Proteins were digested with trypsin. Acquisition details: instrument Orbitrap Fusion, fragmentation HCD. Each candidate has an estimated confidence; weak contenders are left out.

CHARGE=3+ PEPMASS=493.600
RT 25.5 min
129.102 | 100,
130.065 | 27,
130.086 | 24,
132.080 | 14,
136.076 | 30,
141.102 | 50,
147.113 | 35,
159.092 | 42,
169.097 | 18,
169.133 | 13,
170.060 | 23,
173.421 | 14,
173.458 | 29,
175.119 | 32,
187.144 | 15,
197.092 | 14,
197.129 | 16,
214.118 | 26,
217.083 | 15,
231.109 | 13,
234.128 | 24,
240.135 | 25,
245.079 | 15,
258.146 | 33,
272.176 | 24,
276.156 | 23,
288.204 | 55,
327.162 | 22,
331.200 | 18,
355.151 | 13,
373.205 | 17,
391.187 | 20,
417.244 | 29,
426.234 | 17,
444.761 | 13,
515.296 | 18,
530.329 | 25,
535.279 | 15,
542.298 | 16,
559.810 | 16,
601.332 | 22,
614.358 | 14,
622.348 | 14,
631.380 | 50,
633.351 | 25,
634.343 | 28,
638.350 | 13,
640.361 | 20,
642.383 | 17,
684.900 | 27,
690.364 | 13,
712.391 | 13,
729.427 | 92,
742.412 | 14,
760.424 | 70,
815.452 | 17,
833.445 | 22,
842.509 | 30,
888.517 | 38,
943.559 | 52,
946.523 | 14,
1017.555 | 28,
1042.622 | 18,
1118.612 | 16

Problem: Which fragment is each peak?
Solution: 760.424 -> y6, 288.204 -> y2, 631.380 -> y5, 888.517 -> y7, 175.119 -> y1, 417.244 -> y3, 1017.555 -> y8, 214.118 -> b2, 633.351 -> y10^2, 530.329 -> y4, 1118.612 -> y9, 559.810 -> y9^2, 742.412 -> y6-18, 197.092 -> b2-17, 614.358 -> y5-17, 690.364 -> y11^2, 444.761 -> y7^2

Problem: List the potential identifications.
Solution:
* VNFTEKQ[Deamidated]TLEIR, probability 99%